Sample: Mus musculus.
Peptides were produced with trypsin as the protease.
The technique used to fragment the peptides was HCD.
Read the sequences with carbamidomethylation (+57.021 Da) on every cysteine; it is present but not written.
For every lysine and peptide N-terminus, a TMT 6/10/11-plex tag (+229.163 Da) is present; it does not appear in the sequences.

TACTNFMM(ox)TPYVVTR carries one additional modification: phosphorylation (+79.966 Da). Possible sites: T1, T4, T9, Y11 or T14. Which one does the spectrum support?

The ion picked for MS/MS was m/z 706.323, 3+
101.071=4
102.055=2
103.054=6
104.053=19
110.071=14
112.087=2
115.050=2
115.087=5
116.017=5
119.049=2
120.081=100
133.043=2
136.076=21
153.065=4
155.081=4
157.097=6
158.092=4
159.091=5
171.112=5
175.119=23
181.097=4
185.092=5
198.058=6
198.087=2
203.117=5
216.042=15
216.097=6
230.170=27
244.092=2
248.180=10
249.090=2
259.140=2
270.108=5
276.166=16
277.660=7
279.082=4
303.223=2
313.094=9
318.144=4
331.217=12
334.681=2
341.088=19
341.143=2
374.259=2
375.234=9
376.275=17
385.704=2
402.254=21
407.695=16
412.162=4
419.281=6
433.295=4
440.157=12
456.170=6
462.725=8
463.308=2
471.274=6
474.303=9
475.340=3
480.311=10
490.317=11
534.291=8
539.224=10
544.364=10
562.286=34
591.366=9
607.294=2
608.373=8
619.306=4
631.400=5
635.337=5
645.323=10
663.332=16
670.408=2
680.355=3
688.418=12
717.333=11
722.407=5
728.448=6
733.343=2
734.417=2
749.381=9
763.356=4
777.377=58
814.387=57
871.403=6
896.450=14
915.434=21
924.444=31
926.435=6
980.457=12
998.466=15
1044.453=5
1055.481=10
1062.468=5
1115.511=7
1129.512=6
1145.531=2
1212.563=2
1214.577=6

Take y6²⁺ at 407.695, y5 at 717.333 and y6 at 814.387: this evidence fits Y11 and not T9. The ion evidence from y2 at 276.166, y3 at 375.234 and y4 at 474.303 matches a modified Y11 and not a modification on T14. Y11 fits b5 at 777.377, y6 at 814.387 and b6 at 924.444; the alternative, T4, fails to. Modification site Y11, peptide TACTNFMM(ox)TPY(ph)VVTR.

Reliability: secure, 99%
Peak annotations:
104.053 Imm-M
112.087 Imm-R-NH3
120.081 Imm-F
133.043 Imm-C(cam)
136.076 Imm-Y
158.092 y1-NH3
175.119 y1
198.087 internal TN-H2O
216.042 Imm-Y(ph)
216.097 internal TN
230.170 intact tag
249.090 internal M(ox)T
259.140 y2-NH3
276.166 y2
279.082 internal MM(ox)
303.223 a1
313.094 internal PY(ph)-CO
331.217 b1
341.088 internal PY(ph)
374.259 a2
375.234 y3
402.254 b2
407.695 y6²⁺
440.157 internal PY(ph)V
474.303 y4
534.291 a3
539.224 internal PY(ph)VV
562.286 b3
635.337 a4
645.323 b4-H2O
663.332 b4
717.333 y5
749.381 a5
777.377 b5
814.387 y6
896.450 a6
915.434 y7
924.444 b6
998.466 y8-CH4SO
1044.453 y8-H2O
1055.481 b7
1062.468 y8
1129.512 y9-CH4SO